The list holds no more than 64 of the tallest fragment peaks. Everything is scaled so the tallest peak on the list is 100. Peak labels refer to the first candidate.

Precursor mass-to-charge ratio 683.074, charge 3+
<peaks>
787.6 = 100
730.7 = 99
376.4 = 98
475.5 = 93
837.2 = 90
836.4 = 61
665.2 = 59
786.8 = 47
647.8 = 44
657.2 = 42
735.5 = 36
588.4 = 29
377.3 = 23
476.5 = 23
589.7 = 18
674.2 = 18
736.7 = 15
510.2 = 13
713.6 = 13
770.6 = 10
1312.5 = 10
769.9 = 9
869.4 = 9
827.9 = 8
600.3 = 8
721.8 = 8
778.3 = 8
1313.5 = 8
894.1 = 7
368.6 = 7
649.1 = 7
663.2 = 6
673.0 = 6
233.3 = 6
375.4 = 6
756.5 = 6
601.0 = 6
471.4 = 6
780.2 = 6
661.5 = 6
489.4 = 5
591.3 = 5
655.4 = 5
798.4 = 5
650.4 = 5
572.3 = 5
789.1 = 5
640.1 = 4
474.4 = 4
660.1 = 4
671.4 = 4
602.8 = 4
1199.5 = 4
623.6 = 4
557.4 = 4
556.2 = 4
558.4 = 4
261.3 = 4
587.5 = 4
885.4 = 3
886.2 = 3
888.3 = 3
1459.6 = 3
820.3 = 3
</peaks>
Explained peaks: 376.4 [y1], 475.5 [y2], 588.4 [y3], 735.5 [y4], 589.7 [y8++], 789.1 [y12++], 894.1 [y14++], 261.3 [b2], 471.4 [b4], 572.3 [b5], 756.5 [b7], 869.4 [b8], 1199.5 [b11], 600.3 [b11++], 1312.5 [b12], 657.2 [b12++], 1459.6 [b13], 730.7 [b13++], 786.8 [b14++], 836.4 [b15++], 591.3 [b11-H2O++], 647.8 [b12-H2O++], 377.3 [y1 isotope], 476.5 [y2 isotope], 1313.5 [b12 isotope]
Shortlist:
1) M[+15.9949]IPITLALDNTLFLVK[+229.1629]	0.99
Explained intensity: 59%; Neutral mass: 2046.200 Da; Stretches of unproven order: M1-I2, P3-I4, L6-A7, D9-T11

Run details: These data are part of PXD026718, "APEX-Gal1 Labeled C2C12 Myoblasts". The sample comes from Mus musculus. The sample was digested using trypsin. Mass spectrometer Orbitrap Fusion, fragmentation CID. Low-resolution MS/MS; allow 0.5 m/z on fragment masses.